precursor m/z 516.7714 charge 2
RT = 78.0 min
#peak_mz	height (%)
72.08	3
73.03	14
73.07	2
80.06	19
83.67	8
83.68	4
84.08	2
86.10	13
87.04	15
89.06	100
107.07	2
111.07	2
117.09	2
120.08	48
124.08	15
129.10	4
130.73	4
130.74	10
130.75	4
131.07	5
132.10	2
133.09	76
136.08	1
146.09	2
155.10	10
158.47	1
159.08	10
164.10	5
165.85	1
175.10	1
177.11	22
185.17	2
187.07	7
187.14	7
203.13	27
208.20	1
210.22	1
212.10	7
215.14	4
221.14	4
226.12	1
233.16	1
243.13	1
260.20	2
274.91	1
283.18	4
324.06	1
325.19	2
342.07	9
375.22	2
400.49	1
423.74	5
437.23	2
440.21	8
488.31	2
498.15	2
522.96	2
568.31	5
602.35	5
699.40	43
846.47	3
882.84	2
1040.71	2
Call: DAFPNIDKI
How sure: 95%
Modifications: none; Precursor mass error: -0.5 ppm; Explained intensity: 27%; Bonds covered: 7 of 8; Protein match: Alpha/beta hydrolase domain-containing protein 17B (ABHD17B, Q5VST6); Protein's organism: Homo sapiens
Fragment annotation: {"Imm-K-NH3": 84.08, "Imm-L/I": 86.10, "Imm-F": 120.08, "y1": 132.10, "a2": 159.08, "b2": 187.07, "y2": 260.20, "internal PNI": 325.19, "y3": 375.22, "y7^2+": 423.74, "internal PNID": 440.21, "y4": 488.31, "internal PNIDK": 568.31, "y5": 602.35, "y6": 699.40, "y7": 846.47}

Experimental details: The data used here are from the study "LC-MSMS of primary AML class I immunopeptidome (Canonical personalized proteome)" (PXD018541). Sample organism: Homo sapiens. Conditions of this sample: material: leukemic blasts; clinical group: acute myeloid leukemia; extract: MHC class I peptides. The peptides went into the measurement without being digested by a protease. Instrument used: Q Exactive HF.